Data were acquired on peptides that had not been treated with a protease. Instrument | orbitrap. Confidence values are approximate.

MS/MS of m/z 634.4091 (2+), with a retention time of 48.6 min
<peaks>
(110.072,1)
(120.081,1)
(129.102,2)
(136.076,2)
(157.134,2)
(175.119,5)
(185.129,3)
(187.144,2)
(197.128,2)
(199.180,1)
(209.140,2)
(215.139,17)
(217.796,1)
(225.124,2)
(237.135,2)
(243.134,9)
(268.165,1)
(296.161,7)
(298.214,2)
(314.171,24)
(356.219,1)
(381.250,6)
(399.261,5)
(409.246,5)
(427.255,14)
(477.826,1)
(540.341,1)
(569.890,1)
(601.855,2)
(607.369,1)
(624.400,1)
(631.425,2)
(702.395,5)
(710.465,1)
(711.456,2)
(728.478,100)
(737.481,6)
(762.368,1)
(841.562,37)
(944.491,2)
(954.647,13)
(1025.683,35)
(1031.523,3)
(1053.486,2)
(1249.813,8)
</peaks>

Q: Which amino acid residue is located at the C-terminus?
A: Arginine (R).

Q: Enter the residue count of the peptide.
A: Length: 11 residues.

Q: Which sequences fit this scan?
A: EIAIIPSKKLR
Certainty: firm, 99%

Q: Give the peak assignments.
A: int. IA-CO (157.13), y(1) (175.12), int. IA (185.13), a(2) (215.14), b(2)-H2O (225.12), b(2) (243.13), b(3)-H2O (296.16), int. IAI (298.21), b(3) (314.17), a(4) (399.26), b(4)-H2O (409.25), b(4) (427.26), y(8)++ (477.83), b(5) (540.34), y(10)++ (569.89), y(5) (631.43), y(6)-H2O (710.47), y(6)-NH3 (711.46), y(6) (728.48), y(7) (841.56), y(8) (954.65), y(9) (1025.68)

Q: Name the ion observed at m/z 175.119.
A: The ion y(1) gives the peak at m/z 175.119; it corresponds to the last residue (R), charge 1+.

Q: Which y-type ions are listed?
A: y1, y5, y6, y7, y8, y9 and y10.